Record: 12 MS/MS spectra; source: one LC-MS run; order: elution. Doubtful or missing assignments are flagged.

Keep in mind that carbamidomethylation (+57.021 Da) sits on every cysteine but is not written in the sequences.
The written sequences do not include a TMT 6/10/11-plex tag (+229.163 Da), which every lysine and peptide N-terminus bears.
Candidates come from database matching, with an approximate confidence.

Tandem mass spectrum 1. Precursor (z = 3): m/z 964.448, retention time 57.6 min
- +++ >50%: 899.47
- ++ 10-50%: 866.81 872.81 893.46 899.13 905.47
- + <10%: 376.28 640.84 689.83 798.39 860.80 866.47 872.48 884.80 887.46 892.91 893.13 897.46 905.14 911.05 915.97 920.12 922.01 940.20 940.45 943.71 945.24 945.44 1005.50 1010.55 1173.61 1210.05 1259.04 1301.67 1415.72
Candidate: NSETHVIYQNS(+79.97)KS(+79.97)S(+79.97)QNK
Match probability: 85%
Competing matches: anything else, 15%
Fragment annotation: 1010.55 b7; 1415.72 b10; 689.83 y7-H3PO4(2+); 1301.67 b9; 897.46 b6; 376.28 y1; 1173.61 b8; 798.39 b5

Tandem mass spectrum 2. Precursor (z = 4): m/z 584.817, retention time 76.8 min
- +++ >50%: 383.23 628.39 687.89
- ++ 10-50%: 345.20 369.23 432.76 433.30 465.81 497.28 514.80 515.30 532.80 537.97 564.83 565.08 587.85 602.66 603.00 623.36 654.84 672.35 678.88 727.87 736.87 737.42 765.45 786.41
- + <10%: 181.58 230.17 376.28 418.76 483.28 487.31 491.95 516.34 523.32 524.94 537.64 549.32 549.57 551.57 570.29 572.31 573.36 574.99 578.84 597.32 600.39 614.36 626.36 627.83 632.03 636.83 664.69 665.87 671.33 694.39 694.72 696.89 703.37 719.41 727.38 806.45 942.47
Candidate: N(+0.98)GILHVEAEDKGT(+79.97)GK
Match probability: 90%
Fragment annotation: 383.23 b5(2+); 628.39 b4; 687.89 y9-H3PO4(2+); 737.42 y10-H3PO4(2+); 497.28 b7(2+); 432.76 b6(2+); 623.36 y8-H3PO4(2+); 786.41 y10(2+); 433.30 y2; 465.81 y5-H3PO4(2+); 727.87 y9-H2O(2+); 736.87 y9(2+); 515.30 b3; 672.35 y8(2+); 654.84 b10(2+); 514.80 y5(2+); 765.45 b5; 532.80 b8(2+); 345.20 b1; 587.85 y7-H3PO4(2+); 523.32 y6-H3PO4(2+); 597.32 b9(2+); 570.29 y11(3+); 664.69 y14(3+); 572.31 y6(2+); 574.99 b12(3+); 573.36 y4-H3PO4; 627.83 y7-H2O(2+); 636.83 y7(2+); 230.17 intact tag; 516.34 y3-H3PO4; 600.39 a4; 671.33 y4; 487.31 a3; 376.28 y1

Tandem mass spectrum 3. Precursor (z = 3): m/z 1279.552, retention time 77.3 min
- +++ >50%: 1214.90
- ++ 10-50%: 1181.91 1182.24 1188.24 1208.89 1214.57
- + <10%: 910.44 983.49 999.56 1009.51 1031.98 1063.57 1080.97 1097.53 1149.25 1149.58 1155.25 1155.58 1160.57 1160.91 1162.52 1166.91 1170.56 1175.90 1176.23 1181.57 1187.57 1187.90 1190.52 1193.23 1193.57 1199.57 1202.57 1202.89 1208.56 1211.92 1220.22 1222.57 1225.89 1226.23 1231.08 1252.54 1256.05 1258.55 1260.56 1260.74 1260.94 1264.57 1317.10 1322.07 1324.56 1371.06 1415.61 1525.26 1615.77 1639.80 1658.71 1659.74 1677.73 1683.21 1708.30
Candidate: NKNS(+79.97)DKS(+79.97)ET(+79.97)NDEEEVT(+79.97)VEM(+15.99)EEK
Match probability: 55%
Competing matches: anything else, 45%
Fragment annotation: 1097.53 b5; 910.44 y5; 1080.97 b11(2+); 1031.98 b11-H3PO4(2+); 1190.52 y7; 999.56 b5-H3PO4; 1009.51 y6; 1658.71 y11-H2O

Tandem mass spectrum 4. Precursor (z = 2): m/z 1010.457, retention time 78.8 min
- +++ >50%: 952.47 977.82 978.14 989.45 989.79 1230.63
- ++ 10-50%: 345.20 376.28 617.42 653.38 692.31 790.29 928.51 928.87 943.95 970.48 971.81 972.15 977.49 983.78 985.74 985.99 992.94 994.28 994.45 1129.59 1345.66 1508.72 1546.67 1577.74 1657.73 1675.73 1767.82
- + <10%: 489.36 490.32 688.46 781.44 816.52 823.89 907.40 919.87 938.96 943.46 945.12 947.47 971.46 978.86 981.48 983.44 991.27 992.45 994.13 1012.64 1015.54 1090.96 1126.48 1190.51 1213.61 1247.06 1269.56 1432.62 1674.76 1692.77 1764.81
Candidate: N(+0.98)S(+79.97)YDTNSFQYNK
Match probability: 90%
Fragment annotation: 1230.63 y8; 692.31 b4-H3PO4; 1675.73 y11; 1577.74 y11-H3PO4; 345.20 b1; 653.38 y3; 376.28 y1; 1508.72 y10; 790.29 b4; 1129.59 y7; 1546.67 b11-H3PO4; 1345.66 y9; 928.51 y5; 781.44 y4; 1269.56 b9-H3PO4; 1015.54 y6; 490.32 y2; 1432.62 b10-H3PO4; 907.40 b6-H3PO4; 1213.61 y8-NH3

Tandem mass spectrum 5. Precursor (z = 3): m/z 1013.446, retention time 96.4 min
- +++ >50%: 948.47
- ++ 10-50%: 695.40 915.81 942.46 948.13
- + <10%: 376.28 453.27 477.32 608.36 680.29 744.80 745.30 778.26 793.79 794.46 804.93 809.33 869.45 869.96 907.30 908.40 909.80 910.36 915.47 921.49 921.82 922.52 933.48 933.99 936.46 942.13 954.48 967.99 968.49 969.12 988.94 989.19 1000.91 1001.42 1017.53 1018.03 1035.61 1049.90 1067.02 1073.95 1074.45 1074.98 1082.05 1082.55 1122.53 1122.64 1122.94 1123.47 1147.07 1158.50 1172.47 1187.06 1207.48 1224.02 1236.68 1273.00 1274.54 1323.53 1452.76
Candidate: AS(+79.97)T(+79.97)EEVS(+79.97)QERSENSIQVSMTK
Match probability: 95%
Fragment annotation: 695.40 y4; 968.49 y15-H3PO4(2+) M+1; 922.52 y6; 794.46 y5; 967.99 y15-H3PO4(2+); 1172.47 b17(2+); 907.30 b5; 1018.03 y16-H3PO4(2+) M+1; 477.32 y2; 908.40 b6-H3PO4; 1082.55 y17-H3PO4(2+) M+1; 804.93 y12(2+); 1074.45 b16-H3PO4(2+) M+1; 1122.53 y17-NH3(2+); 933.99 y14(2+) M+1; 680.29 b4-H3PO4; 1236.68 y9; 608.36 y3; 869.96 y13(2+) M+1; 1323.53 b20-NH3(2+); 376.28 y1; 1073.95 b16-H3PO4(2+); 1207.48 b18-NH3(2+); 1049.90 b15-H2O(2+); 809.33 b5-H3PO4; 1017.53 y16-H3PO4(2+); 933.48 y14(2+); 1273.00 b19-NH3(2+); 745.30 b10-H3PO4(2+) M+1; 1122.64 y8; 1035.61 y7; 869.45 y13(2+); 1452.76 y11; 1122.94 b16(2+); 778.26 b4; 744.80 b10-H3PO4(2+); 1082.05 y17-H3PO4(2+); 793.79 b10(2+)

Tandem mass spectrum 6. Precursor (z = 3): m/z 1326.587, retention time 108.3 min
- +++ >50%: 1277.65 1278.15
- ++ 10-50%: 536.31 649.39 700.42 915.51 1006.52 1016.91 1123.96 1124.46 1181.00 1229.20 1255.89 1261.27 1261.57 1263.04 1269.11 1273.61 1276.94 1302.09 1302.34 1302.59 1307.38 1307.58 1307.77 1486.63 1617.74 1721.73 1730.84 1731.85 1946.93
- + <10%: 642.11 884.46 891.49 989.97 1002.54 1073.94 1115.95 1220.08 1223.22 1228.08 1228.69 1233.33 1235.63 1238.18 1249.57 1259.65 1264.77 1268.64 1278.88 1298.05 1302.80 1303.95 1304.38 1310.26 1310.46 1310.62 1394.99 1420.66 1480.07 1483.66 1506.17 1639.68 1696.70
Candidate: SGNVLSQSSSYDYITNS(+79.97)DGNDNDDIDNQICK with an M+1 precursor
Match probability: 60%
Competing matches: SGNVLSQSSSYDYIT(+79.97)NSDGNDNDDIDNQICK with an M+1 precursor, 15%; SGNVLSQSS(+79.97)SYDYITNSDGNDNDDIDNQICK with an M+1 precursor, 5%; SGNVLSQSSS(+79.97)YDYITNSDGNDNDDIDNQICK with an M+1 precursor, 5%; anything else, 15%
Localization is not certain.
Fragment annotation, assuming the first: 1124.46 y17(2+) M+1; 1731.85 b14 M+1; 700.42 b5; 1123.96 y17(2+); 1006.52 y6; 1730.84 b14; 536.31 y2; 649.39 y3; 915.51 b7; 1617.74 b13; 891.49 y5; 1002.54 b8

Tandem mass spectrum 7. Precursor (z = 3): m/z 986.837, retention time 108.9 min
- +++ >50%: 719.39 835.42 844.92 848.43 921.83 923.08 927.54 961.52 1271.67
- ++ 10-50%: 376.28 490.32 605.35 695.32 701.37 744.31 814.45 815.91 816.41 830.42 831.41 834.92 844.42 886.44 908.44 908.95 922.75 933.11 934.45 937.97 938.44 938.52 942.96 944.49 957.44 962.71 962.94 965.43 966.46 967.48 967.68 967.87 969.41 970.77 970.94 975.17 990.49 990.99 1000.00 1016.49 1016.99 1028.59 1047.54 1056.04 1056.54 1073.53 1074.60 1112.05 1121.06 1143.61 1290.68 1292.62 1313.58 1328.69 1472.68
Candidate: INDELLTDQGPNEDTLLENN(+0.98)NK
Match probability: 90%
Competing matches: INDELLTDQGPNEDTLLENNN(+0.98)K, 5%
Localization is not certain.
Fragment annotation, assuming the first: 719.39 y4; 1271.67 b9; 927.54 b6; 848.43 y5; 961.52 y6; 835.42 y13-H2O(2+); 844.92 y13(2+) M+1; 1028.59 b7; 1328.69 b10; 814.45 b5; 844.42 y13(2+); 1121.06 y18-NH3(2+); 1143.61 b8; 376.28 y1; 816.41 y12(2+) M+1; 490.32 y2; 815.91 y12(2+); 1290.68 y9; 1016.99 y16(2+) M+1; 701.37 b4; 830.42 y5-H2O; 831.41 y5-NH3; 1074.60 y7; 944.49 y6-NH3; 605.35 y3; 1016.49 y16(2+)

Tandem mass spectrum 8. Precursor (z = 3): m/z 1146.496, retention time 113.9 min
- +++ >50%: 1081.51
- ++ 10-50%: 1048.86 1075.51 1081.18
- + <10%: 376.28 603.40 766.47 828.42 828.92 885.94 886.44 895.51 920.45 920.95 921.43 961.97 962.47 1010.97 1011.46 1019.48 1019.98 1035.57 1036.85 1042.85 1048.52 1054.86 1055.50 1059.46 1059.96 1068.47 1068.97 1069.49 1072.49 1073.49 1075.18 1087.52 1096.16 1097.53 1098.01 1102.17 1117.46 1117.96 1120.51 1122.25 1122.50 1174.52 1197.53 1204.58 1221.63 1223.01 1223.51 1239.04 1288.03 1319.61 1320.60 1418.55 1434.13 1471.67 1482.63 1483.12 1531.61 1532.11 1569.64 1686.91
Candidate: ESENMTFETKDS(+79.97)T(+79.97)DAGT(+79.97)EYNIK
Match probability: 98%
Fragment annotation: 886.44 b11(2+) M+1; 1117.96 b14(2+) M+1; 885.94 b11(2+); 1204.58 y8; 895.51 y5; 1117.46 b14(2+); 1532.11 b21(2+) M+1; 376.28 y1; 766.47 y4; 828.92 b10(2+) M+1; 1035.57 y7-H3PO4; 1197.53 b8; 920.95 b12-H3PO4(2+) M+1; 1223.51 b17-H3PO4(2+) M+1; 1319.61 y9; 828.42 b10(2+); 1221.63 y9-H3PO4; 1569.64 y11-H3PO4; 603.40 y3; 920.45 b12-H3PO4(2+); 1531.61 b21(2+); 921.43 b6; 1223.01 b17-H3PO4(2+)

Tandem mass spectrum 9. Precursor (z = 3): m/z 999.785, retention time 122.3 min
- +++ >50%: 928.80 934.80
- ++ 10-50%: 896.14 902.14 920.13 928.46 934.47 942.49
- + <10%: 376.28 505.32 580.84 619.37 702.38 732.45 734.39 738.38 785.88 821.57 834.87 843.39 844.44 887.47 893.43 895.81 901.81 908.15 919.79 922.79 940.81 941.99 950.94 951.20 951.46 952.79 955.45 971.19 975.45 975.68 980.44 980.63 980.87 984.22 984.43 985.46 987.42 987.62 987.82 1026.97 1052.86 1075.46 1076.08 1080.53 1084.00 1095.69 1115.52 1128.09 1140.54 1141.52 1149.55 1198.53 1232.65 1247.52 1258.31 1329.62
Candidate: EFIITS(+79.97)DVDS(+79.97)NEKS(+79.97)NDEK
Match probability: 55%
Competing matches: EFIIT(+79.97)SDVDS(+79.97)NEKS(+79.97)NDEK, 35%
Localization is not certain.
Fragment annotation, assuming the first: 505.32 y2; 785.88 y9-H3PO4(2+); 732.45 b4; 1329.62 b9; 834.87 y9(2+); 376.28 y1; 619.37 b3; 1115.52 b7; 843.39 y10-H3PO4(2+); 702.38 y8-H3PO4(2+); 734.39 y4; 580.84 y6-H3PO4(2+)

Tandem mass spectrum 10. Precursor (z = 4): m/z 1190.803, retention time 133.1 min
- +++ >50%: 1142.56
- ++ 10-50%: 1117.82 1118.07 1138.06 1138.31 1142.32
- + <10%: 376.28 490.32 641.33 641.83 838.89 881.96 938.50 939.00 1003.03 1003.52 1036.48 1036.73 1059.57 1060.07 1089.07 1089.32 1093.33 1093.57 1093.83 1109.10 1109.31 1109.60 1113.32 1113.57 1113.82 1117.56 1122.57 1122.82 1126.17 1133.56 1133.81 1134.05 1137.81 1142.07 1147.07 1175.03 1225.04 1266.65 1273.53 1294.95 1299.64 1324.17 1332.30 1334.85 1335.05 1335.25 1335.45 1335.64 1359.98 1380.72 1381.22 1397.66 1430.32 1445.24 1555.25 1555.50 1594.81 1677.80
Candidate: KEQGGLYENGNNIEIVGEENIES(+79.97)DIS(+79.97)S(+79.97)KDT(+79.97)NK
Match probability: 80%
Competing matches: anything else, 20%
Fragment annotation: 1060.07 b15(2+) M+1; 1003.52 b14(2+) M+1; 939.00 b13(2+) M+1; 1109.10 b16(2+); 1059.57 b15(2+); 938.50 b13(2+); 881.96 b12(2+); 376.28 y1; 490.32 y2; 1266.65 b19(2+); 1003.03 b14(2+)

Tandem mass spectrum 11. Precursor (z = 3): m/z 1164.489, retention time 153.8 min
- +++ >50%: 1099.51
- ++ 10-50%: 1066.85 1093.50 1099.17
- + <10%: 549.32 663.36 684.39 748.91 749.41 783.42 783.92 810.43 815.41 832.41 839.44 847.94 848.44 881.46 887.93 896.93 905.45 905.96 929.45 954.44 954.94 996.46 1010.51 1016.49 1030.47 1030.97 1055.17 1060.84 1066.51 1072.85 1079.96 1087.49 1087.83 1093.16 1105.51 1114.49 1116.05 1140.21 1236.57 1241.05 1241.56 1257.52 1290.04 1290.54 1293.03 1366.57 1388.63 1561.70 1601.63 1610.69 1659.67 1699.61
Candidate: INNEDNSGYS(+79.97)T(+79.97)DES(+79.97)EKEAFNNLFR
Match probability: 75%
Competing matches: anything else, 25%
Fragment annotation: 815.41 b5; 848.44 y12-H3PO4(2+) M+1; 847.94 y12-H3PO4(2+); 881.46 y7; 1290.54 y19-H3PO4(2+) M+1; 887.93 y12-H2O(2+); 905.96 y13-H3PO4(2+) M+1; 684.39 y9(2+); 749.41 y10(2+) M+1; 1236.57 b9; 810.43 y6; 954.94 y13(2+) M+1; 1010.51 y8; 929.45 b6; 748.91 y10(2+); 663.36 y5; 905.45 y13-H3PO4(2+); 783.92 y11-H3PO4(2+) M+1; 896.93 y12(2+); 1601.63 b12-H3PO4; 1016.49 b7; 954.44 y13(2+); 783.42 y11-H3PO4(2+); 1699.61 b12; 832.41 y11(2+); 1290.04 y19-H3PO4(2+); 549.32 y4

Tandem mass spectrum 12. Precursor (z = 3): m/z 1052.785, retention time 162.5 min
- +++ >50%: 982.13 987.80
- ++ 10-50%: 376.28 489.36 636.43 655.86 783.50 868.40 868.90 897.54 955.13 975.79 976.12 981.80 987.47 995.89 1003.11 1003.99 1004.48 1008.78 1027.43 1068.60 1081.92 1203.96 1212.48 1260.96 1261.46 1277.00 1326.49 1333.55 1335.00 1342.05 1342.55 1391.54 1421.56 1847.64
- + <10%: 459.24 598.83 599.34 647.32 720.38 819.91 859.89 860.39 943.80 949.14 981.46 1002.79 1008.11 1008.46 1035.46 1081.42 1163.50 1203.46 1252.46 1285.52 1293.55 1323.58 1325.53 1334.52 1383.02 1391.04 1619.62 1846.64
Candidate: NDSTS(+79.97)NVS(+79.97)NIS(+79.97)EENQGNNFFIK
Match probability: 90%
Fragment annotation: 636.43 y3; 376.28 y1; 868.90 y12(2+) M+1; 1068.60 y7; 489.36 y2; 1421.56 b10; 1027.43 b7; 868.40 y12(2+); 897.54 y5; 783.50 y4; 655.86 y9(2+); 1847.64 b13 M+1; 720.38 y10(2+); 599.34 y8(2+) M+1; 459.24 b2; 860.39 y12-NH3(2+) M+1; 1619.62 b12-H3PO4; 598.83 y8(2+); 1846.64 b13; 859.89 y12-NH3(2+); 1323.58 b10-H3PO4; 647.32 b4; 1163.50 y17-NH3(2+)

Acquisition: Sample source (organism): Plasmodium falciparum 3D7. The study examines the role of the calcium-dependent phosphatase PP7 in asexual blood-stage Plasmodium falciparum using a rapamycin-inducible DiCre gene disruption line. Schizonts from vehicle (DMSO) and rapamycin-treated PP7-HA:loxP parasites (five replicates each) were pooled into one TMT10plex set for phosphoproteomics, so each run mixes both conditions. Recorded for this sample: strain: 3D7 DiCre PP7-HA:loxP; material: schizonts (saponin-lysed parasite pellet); medium: RPMI 1640 with Albumax II in human erythrocytes; extract: SMOAC phosphopeptide enrichment, basic reversed-phase fractionation; tmt channels: vehicle (DMSO) vs rapamycin-induced PP7 disruption, 5 each; fraction: fraction 4. Digestion enzyme: trypsin. Mass spectrometer Orbitrap Eclipse, fragmentation CID.